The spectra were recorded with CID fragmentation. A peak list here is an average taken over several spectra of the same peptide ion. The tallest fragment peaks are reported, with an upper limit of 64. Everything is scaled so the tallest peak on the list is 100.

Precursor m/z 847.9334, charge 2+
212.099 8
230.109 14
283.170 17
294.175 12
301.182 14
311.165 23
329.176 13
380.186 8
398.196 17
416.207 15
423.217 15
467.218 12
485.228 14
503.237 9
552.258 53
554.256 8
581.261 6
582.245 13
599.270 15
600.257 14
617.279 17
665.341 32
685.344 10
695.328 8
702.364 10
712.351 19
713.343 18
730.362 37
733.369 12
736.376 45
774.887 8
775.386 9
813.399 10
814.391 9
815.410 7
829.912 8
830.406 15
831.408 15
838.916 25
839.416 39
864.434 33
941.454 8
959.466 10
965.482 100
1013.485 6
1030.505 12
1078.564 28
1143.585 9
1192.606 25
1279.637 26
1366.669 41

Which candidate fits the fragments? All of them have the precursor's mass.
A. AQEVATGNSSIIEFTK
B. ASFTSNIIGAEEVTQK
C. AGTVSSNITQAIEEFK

Candidate C, AGTVSSNITQAIEEFK. b and y ions that find a matching peak: 1 for A, 1 for B and 22 for C.

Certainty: 0.99
Matched peaks:
- y8, 965.482
- y4, 552.258
- y6, 736.376
- y12, 1366.669
- p-17(2+), 839.416
- b8, 730.362
- y7, 864.434
- y5, 665.341
- y9, 1078.564
- y11, 1279.637
- y10, 1192.606
- p-18(2+), 838.916
- b4-18, 311.165
- b8-18, 712.351
- b8-17, 713.343
- b7, 617.279
- b5-18, 398.196
- b9, 831.408
- y3, 423.217
- b7-18, 599.270
- b5, 416.207
- b6-18, 485.228
- a4, 301.182
- b3, 230.109
- b7-17, 600.257
- b4, 329.176
- y2, 294.175
- y13(2+), 733.369
- b11, 1030.505
- b10, 959.466
- a8, 702.364
- b9-18, 813.399
- b12, 1143.585
- b9-17, 814.391
- b6, 503.237
- y14-17(2+), 775.386
- y14-18(2+), 774.887
- b10-18, 941.454
- b3-18, 212.099
- b11-17, 1013.485